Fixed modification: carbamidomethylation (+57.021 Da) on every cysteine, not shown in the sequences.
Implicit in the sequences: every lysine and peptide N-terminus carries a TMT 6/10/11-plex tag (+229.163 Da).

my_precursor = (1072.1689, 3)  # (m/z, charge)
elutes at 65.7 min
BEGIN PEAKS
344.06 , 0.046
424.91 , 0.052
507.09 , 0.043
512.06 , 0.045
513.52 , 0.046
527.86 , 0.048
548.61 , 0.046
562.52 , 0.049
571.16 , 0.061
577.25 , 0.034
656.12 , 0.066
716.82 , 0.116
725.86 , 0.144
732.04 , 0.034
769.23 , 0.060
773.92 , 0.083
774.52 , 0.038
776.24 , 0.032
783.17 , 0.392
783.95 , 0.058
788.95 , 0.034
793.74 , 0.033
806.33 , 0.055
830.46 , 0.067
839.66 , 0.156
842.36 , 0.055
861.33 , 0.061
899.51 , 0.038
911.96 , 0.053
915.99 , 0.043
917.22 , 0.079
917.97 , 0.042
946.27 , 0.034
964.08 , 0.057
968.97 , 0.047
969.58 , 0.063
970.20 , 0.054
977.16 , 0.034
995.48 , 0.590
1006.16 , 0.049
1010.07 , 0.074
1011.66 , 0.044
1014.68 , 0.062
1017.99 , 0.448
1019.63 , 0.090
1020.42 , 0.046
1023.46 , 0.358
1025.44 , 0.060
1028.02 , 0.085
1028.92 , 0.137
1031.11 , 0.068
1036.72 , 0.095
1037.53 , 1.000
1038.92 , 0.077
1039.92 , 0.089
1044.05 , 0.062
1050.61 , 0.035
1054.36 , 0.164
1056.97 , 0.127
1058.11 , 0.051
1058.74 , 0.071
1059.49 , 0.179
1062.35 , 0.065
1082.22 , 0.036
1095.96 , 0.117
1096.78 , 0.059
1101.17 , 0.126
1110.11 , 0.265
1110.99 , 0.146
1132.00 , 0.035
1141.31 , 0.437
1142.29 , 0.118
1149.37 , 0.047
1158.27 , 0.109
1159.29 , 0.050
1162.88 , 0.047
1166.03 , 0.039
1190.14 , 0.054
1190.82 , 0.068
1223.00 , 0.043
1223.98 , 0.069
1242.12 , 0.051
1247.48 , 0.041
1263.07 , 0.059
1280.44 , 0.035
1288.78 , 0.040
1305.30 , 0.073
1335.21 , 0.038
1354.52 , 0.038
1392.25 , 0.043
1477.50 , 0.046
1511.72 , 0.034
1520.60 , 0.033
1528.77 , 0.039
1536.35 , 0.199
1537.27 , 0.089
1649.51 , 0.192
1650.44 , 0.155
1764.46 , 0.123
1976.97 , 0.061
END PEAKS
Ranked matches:
  NYPQGQHSPPDDIGSSFYPELGSYSSR: confident
PTMs: only the fixed ones
Monoisotopic mass: 3213.4842 Da
Mass error: +0.2 ppm
Matched intensity: 54%
Bonds covered: 17 of 26
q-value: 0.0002
Organism: Mus musculus
Precursor neutral mass: 3213.485 Da
Order not shown by the fragments: P3-Q4, G5-Q6, P9-D11, G14-S15, P19-E20, G22-S23, Y24-S26
Peak labels:
mz,ion
512.06,y4+
656.12,y6+
769.23,y7+
995.48,y9+
1158.27,y10+
1305.30,y11+
1536.35,y14+
1649.51,y15+
1764.46,y16+
1037.53,y19++
1149.37,y21++
1242.12,y23++
1354.52,y25++
344.06,b1+
507.09,b2+
732.04,b4+
917.22,b6+
1054.36,b7+
1141.31,b8+
725.86,b11++
783.17,b12++
839.66,b13++
911.96,b15++
1028.92,b17++
1110.11,b18++
1520.60,b26++
977.16,y9-H2O+
716.82,b11-H2O++
1019.63,b17-H2O++
1101.17,b18-H2O++
1142.29,b8+ 13C
1159.29,y10+ 13C
1537.27,y14+ 13C
1650.44,y15+ 13C

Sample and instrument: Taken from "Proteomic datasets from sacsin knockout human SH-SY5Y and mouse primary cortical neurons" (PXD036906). The sample derives from Mus musculus. Digestion was done with trypsin. Fragmented by CID. The fragment scans are low resolution (about ±0.5 m/z).